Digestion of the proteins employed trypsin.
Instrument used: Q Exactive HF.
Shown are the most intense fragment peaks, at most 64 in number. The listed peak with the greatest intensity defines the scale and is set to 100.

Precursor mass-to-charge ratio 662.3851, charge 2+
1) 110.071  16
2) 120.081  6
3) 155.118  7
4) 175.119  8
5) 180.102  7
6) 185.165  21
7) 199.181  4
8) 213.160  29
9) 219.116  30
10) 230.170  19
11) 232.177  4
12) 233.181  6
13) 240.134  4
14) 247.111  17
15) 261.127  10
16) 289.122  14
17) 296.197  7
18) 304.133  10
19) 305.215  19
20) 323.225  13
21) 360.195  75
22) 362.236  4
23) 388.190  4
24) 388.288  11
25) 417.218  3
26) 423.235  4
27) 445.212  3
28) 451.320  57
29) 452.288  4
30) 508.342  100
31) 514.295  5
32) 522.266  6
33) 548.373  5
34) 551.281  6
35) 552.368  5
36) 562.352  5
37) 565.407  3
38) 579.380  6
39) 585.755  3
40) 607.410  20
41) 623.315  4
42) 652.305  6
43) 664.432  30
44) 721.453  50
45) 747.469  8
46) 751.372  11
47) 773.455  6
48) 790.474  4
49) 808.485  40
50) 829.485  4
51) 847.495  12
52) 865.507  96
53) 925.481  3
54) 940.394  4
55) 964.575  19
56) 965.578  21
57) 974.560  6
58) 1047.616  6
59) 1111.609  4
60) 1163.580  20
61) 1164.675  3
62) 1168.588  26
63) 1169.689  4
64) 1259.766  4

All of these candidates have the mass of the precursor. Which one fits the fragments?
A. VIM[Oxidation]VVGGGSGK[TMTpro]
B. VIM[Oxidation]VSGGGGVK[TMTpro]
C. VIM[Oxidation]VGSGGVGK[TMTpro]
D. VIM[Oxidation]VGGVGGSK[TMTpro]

Chosen: C (VIM[Oxidation]VGSGGVGK[TMTpro]). Count of matched b and y ions: 7 for A, 9 for B, 11 for C and 7 for D.

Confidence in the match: 99%
Identified fragments: y1 (451.320) | y2 (508.342) | y3 (607.410) | y4 (664.432) | y5 (721.453) | y6 (808.485) | y7 (865.507) | y8 (964.575) | y9 (1111.609) | b2 (213.160) | b3 (360.195) | y6-H2O (790.474) | y7-H2O (847.495) | y9-CH4SO (1047.616) | b3-CH4SO (296.197) | b5-CH4SO (452.288) | a2 (185.165) | int(M[Oxidation]V-CO) (219.116) | int(M[Oxidation]V) (247.111) | int(IM[Oxidation]) (261.127) | int(M[Oxidation]VG) (304.133) | int(IM[Oxidation]VG) (417.218) | tag ion (305.215) | y8 M+1 (965.578)